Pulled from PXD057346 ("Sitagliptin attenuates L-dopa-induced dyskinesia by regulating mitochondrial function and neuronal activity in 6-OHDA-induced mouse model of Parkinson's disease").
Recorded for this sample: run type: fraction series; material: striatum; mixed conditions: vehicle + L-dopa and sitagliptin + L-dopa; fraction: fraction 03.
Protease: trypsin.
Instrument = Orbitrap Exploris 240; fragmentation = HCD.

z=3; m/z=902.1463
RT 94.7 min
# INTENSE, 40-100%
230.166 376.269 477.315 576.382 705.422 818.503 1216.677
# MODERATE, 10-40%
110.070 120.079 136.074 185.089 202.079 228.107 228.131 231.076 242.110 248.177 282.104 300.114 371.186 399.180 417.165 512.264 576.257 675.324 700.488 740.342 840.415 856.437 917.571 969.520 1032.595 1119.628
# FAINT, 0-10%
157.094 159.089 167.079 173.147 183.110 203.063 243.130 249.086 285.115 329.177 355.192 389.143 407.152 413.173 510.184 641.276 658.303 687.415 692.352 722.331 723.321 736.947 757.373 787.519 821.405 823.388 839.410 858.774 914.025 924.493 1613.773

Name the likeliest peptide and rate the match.
LNSNTQVVLLSATM(+15.99)PSDVLEVTK(+229.16)
Conf.: 99%

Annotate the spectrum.
int. PS-CO 157.094
int. PS-H2O 167.079
int. PS 185.089
int. NS 202.079
int. SD 203.063
b2 228.131
cleaved tag 230.166
int. TM(+15.99)-H2O 231.076
int. LE 243.130
int. TM(+15.99) 249.086
int. PSD-H2O 282.104
int. PSD 300.114
int. TQV 329.177
y1 376.269
int. PSDV 399.180
int. SATM(+15.99) 407.152
int. NSNT 417.165
y2 477.315
int. PSDVL 512.264
y3 576.382
b6-NH3 641.276
b6 658.303
y4-H2O 687.415
y4 705.422
b7-NH3 740.342
b7 757.373
y5 818.503
b8-NH3 839.410
b8 856.437
y6 917.571
b9 969.520
y7 1032.595
y8 1119.628
y9 1216.677

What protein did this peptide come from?
Eukaryotic initiation factor 4A-I (Eif4a1, P60843), residues 203 to 225.